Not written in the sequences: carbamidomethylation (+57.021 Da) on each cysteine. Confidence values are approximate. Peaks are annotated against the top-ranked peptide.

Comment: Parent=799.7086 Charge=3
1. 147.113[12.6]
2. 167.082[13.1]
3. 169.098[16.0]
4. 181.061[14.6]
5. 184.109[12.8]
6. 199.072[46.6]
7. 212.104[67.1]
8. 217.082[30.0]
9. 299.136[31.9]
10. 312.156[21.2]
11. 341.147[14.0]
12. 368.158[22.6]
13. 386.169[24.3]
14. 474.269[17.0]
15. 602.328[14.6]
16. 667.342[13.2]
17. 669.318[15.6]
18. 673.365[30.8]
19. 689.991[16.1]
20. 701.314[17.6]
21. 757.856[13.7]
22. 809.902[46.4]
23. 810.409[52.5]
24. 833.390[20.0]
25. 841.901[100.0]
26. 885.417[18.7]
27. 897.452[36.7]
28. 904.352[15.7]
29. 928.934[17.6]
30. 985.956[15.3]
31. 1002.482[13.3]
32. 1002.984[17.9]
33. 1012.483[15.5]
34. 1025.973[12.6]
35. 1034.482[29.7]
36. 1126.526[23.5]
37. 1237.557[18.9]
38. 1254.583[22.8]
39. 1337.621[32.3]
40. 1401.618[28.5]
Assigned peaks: {"147.11": "y1 +K", "474.27": "y4 +NNV", "602.33": "y5 +Q", "673.37": "y6 +A", "897.45": "y8 +SH", "1012.48": "y9 +D", "1126.53": "y10 +N", "1254.58": "y11 +Q", "1401.62": "y12 +M(+15.99)", "701.31": "y12++", "757.86": "y13++ +I", "841.90": "y15++ +PA", "885.42": "y16++ +S", "928.93": "y17++ +S", "985.96": "y18++ +N", "1034.48": "y19++ +P", "689.99": "y19+++", "217.08": "b2 +ES", "1237.56": "y11-NH3", "1337.62": "y12-CH4SO", "669.32": "y12-CH4SO++", "809.90": "y15-CH4SO++", "833.39": "y15-NH3++", "1002.48": "y19-CH4SO++", "1025.97": "y19-NH3++", "199.07": "b2-H2O", "312.16": "b3-H2O", "169.10": "internal PA", "184.11": "internal PN-CO", "212.10": "internal PN", "299.14": "internal PNS", "386.17": "internal PNSS", "810.41": "y15-CH4SO++ isotope", "1002.98": "y19-CH4SO++ isotope"}
Top candidate: ESLPNSSPAIM(+15.99)QNDSHAQNNVK (very high, 99%)
Modifications: oxidation on M11 | Molecular formula: C97H157N31O38S | Mass error: +0.5 ppm | Matched intensity: 91% | Bond coverage: 16 of 21 | Observed mass: 2396.104 Da

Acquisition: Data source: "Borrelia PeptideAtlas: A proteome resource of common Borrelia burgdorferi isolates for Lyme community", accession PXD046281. The sample material stems from Borreliella burgdorferi. Recorded for this sample: run type: fraction series; strain: B31-5A4; extract: total proteome, high pH reversed-phase fractionation; fraction: fraction 13.